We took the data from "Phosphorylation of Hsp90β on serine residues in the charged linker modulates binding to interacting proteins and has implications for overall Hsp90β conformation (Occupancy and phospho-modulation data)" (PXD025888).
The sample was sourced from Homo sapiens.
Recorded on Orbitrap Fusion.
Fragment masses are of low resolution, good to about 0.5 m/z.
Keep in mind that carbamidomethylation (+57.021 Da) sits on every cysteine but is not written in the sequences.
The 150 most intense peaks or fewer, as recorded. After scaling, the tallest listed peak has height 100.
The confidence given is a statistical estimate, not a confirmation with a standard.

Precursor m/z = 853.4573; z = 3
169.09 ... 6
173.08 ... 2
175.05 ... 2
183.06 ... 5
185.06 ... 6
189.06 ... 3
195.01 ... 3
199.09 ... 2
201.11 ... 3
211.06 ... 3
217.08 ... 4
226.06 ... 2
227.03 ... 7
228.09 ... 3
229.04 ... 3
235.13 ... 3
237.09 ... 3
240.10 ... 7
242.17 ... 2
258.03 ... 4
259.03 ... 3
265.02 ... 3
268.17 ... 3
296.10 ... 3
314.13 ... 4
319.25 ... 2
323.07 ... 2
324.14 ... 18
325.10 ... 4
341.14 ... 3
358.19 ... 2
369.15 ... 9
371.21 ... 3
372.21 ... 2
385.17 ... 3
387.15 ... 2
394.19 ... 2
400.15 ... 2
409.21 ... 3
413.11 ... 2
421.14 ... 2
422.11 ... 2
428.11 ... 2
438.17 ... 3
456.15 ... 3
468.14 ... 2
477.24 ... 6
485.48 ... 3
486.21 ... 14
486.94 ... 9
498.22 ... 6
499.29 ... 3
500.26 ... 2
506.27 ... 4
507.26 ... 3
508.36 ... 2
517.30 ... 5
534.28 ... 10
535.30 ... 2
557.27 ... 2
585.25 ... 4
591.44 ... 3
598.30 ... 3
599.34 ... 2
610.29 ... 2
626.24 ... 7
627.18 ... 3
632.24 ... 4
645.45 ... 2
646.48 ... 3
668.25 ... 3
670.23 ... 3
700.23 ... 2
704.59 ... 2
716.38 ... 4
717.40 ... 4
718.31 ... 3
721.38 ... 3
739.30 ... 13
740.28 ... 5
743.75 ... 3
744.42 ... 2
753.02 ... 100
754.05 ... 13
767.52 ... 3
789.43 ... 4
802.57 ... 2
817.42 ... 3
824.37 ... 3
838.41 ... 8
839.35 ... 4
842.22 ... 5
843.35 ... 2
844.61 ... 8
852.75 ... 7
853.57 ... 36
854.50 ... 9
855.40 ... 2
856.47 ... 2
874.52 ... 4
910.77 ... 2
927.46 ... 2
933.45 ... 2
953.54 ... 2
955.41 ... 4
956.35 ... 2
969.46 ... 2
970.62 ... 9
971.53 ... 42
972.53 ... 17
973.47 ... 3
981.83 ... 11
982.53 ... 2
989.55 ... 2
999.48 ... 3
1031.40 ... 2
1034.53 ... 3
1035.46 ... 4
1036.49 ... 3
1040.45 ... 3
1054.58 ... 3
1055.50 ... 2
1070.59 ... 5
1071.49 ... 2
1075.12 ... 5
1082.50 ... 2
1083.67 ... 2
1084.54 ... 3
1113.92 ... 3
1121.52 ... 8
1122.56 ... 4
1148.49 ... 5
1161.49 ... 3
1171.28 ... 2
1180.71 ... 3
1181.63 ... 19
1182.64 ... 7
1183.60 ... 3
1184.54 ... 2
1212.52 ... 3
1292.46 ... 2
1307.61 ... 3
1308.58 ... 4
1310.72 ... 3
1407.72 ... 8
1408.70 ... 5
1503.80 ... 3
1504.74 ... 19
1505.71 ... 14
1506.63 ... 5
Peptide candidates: {"SEPAAEEGALVPPEPIPGTAQPVK[+8.0142]R[+10.0083]": 0.99}
Modifications: a heavy SILAC label on K24 and a heavy SILAC label on R25
Chemical formula: C100[13C]12H182N24[15N]6O37
Theoretical neutral mass: 2557.3507 Da
Error: -0.2 ppm
Share of listed intensity explained: 39%
Cleavages seen: 19 of 24
Taxon: Homo sapiens
Precursor neutral mass: 2557.350 Da
Residues the ladder does not order: S1-E2, E7-A9, P22-K24
Labelled peaks: 185.06: y1; 217.08: b2; 314.13: b3; 385.17: b4; 456.15: b5; 486.21: y9++; 517.30: y4; 585.25: b6; 645.45: y5; 716.38: y6; 753.02: y14++; 817.42: y7; 842.22: b9; 843.35: b9 13C; 874.52: y8; 955.41: b10; 956.35: b10 13C; 971.53: y9; 972.53: y9 13C; 1054.58: b11; 1055.50: b11 13C; 1084.54: y10; 1181.63: y11; 1182.64: y11 13C; 1310.72: y12; 1407.72: y13; 1408.70: y13 13C; 1504.74: y14; 1505.71: y14 13C